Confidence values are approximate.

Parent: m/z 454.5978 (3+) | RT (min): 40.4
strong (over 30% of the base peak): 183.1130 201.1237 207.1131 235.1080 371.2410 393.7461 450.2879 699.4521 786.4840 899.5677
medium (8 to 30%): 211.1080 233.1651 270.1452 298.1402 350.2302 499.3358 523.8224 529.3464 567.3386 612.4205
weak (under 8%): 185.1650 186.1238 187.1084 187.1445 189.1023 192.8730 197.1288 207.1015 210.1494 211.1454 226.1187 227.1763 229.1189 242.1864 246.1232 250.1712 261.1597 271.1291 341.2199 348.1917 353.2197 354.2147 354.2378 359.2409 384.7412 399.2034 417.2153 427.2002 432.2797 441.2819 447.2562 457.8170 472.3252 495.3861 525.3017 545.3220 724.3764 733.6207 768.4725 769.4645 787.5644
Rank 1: EVSFISSLKPVR, probability 99%
Modified residues: none
Molecular formula: C62H104N16O18
Theoretical neutral mass: 1360.7715 Da
Matched intensity: 77%
Cleavages seen: 8 of 11
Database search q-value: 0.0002
Residues the ladder does not order: E1-V2, P10-R12
Interpreted peaks:
mz,ion
186.1238,y3++
187.1084,internal VS
197.1288,internal PV
201.1237,a2
207.1131,internal SF-CO
211.1080,b2-H2O
229.1189,b2
233.1651,internal FI-CO
235.1080,internal SF
242.1864,internal LK
250.1712,y4++
261.1597,internal FI
298.1402,b3-H2O
348.1917,internal SFI
350.2302,y6++
354.2147,y3-NH3
371.2410,y3
384.7412,y7-H2O++
393.7461,y7++
441.2819,y8-H2O++
450.2879,y8++
499.3358,y4
523.8224,y9++
567.3386,y10++
612.4205,y5
699.4521,y6
768.4725,y7-H2O
769.4645,y7-NH3
786.4840,y7
899.5677,y8

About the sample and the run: The sample comes from Chlorobaculum tepidum TLS. Recorded for this sample: material: extracellular sulfur globules; time: 40 hours post incubation. Peptides were generated by digestion with trypsin. Fragmentation was done with HCD.